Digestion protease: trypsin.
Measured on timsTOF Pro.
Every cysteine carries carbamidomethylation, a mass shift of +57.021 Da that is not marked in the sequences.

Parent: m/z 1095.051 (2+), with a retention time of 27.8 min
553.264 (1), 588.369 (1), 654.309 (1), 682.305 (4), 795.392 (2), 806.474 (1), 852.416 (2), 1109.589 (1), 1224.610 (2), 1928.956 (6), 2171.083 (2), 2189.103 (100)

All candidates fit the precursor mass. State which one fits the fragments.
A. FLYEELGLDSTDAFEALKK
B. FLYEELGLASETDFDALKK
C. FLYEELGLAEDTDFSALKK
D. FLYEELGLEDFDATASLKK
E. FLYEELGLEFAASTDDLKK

Choice A (FLYEELGLDSTDAFEALKK).

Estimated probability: 0.99
What each peak is:
588.369 y5
806.474 y7
1109.589 y10
1224.610 y11
1928.956 y17
553.264 b4
682.305 b5
795.392 b6
852.416 b7
654.309 a5
2189.103 precursor